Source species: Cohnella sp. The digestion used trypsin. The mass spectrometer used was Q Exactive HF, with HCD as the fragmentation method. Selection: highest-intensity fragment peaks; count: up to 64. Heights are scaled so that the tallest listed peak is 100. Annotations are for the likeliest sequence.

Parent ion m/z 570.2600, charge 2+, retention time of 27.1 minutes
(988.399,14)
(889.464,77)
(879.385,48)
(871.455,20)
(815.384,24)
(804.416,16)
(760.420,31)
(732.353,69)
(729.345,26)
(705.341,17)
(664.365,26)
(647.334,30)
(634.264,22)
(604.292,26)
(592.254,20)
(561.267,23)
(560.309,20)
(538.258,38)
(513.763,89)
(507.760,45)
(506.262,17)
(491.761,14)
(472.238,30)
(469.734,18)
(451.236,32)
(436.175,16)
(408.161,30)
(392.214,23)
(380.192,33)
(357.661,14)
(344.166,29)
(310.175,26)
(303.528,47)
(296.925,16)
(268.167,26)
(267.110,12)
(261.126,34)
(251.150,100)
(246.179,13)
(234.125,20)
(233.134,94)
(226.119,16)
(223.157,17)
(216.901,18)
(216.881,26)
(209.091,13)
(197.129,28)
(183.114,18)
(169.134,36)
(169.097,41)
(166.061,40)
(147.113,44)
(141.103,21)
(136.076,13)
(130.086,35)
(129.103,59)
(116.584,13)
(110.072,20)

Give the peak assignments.
147.113 [y1 +K], 246.179 [y2 +V], 604.292 [y6], 732.353 [y8 +GA], 879.385 [y9 +M[+15.9949]], 261.126 [b2 +M[+15.9949]L], 408.161 [b3 +M[+15.9949]], 129.103 [y1-H2O], 130.086 [y1-NH3], 815.384 [y9-CH4SO], 197.129 [b2-CH4SO], 344.166 [b3-CH4SO], 233.134 [a2], 538.258 [precursor-CH4SO++]

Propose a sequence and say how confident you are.
M[+15.9949]LM[+15.9949]GAGDDAVK
Estimated probability: 0.98
Likely also present: LHELSPATGSK, 2+, precursor 570.31. Ions: 251.150 [b2], 380.192 [b3], 392.214 [y4], 647.334 [y7], 760.420 [y8], 889.464 [y9]